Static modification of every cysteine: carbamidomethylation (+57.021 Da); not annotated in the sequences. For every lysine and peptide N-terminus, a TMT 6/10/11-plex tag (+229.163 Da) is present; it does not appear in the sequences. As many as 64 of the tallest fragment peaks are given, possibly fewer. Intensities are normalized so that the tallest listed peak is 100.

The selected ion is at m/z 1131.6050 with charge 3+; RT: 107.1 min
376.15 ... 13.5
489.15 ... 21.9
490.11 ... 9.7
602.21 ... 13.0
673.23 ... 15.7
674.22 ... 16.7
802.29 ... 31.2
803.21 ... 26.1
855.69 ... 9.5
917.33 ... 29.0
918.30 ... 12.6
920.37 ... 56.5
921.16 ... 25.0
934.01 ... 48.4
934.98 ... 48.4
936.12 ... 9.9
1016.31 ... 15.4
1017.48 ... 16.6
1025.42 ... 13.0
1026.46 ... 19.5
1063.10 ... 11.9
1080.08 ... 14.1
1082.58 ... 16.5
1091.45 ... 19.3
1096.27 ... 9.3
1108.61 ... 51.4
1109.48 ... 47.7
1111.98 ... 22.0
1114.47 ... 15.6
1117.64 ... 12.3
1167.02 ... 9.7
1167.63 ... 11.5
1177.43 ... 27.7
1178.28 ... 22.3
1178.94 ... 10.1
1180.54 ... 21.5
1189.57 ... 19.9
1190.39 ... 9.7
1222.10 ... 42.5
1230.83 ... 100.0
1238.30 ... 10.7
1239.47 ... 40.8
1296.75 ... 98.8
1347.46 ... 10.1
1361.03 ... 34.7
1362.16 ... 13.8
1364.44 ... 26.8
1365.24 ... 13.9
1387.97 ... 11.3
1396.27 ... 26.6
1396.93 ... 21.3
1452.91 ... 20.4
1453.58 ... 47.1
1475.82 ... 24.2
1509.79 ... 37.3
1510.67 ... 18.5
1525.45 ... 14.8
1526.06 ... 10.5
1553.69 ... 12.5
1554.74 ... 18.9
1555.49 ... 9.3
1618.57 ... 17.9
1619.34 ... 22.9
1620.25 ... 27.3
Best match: DVNNFDQDFTREEPILTLVDEAIIK
Estimated probability: 0.99
Modified residues: only the fixed ones; Formula: C146[13C]8H244N34[15N]2O49; Precursor error: +0.4 ppm; Intensity explained: 36%; Bonds covered: 11 of 24; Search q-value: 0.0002; Protein match: Protein kinase C epsilon type (Prkce, P16054); Protein's organism: Mus musculus; Precursor neutral mass: 3391.793 Da; Residues whose order the peaks leave open: D1-D8, F9-E12, P14-I15, T17-V19
Peak annotations: 376.15 is y1 | 489.15 is y2 | 490.11 is y2 13C | 602.21 is y3 | 673.23 is y4 | 802.29 is y5 | 855.69 is b12++ | 917.33 is y6 | 918.30 is y6 13C | 920.37 is b13++ | 1016.31 is y7 or b15-H2O++ | 1025.42 is b15++ | 1108.61 is y17++ | 1177.43 is b8 | 1178.28 is b8 13C | 1230.83 is y9 | 1238.30 is b19++ | 1361.03 is y21++ or b21++ | 1396.27 is b22++ | 1452.91 is b23++ | 1553.69 is y12

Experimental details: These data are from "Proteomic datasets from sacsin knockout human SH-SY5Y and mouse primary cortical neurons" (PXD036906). The sample originates from Mus musculus. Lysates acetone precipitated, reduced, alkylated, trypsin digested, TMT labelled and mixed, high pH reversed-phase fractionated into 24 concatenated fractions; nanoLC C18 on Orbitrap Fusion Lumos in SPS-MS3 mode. Proteolysis: trypsin. Fragmented by CID. MS2 resolution: low (0.5 m/z tolerance).